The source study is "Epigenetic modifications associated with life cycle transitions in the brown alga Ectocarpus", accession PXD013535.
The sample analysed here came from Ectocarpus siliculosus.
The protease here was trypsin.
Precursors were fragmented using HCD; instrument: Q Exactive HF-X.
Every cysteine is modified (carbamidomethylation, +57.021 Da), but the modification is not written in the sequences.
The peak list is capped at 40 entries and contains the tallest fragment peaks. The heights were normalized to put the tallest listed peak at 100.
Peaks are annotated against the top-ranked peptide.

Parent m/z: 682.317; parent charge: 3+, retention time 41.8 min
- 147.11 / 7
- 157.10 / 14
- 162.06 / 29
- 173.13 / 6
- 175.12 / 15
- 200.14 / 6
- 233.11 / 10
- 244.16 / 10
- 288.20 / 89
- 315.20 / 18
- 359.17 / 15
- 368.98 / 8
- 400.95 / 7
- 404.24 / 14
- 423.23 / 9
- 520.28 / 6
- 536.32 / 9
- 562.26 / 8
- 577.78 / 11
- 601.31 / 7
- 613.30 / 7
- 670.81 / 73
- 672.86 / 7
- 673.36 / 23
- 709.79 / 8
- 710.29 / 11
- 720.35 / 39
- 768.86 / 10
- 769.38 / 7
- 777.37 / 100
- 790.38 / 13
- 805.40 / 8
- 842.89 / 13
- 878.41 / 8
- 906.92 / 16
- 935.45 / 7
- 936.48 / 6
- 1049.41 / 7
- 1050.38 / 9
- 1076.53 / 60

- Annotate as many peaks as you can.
  * 233.11 = y2 +VD
* 359.17 = b3 +SRN[Deamidated]
* 601.31 = b6 +GGK
* 577.78 = b13++
* 613.30 = b14++ +A
* 670.81 = b15++ +D
* 720.35 = b16++ +V
* 777.37 = b17++ +N
* 842.89 = b18++ +M
* 878.41 = b19++ +A
* 906.92 = b20++ +G
* 768.86 = b17-NH3++
* 157.10 = int GV

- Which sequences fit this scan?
  SRN[Deamidated]GGKPAAGAADADVNMAGVD (probable)

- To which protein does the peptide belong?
  50S ribosomal protein L24, chloroplastic (Esi_0091_0005, D7G8N0), residues 150 to 171.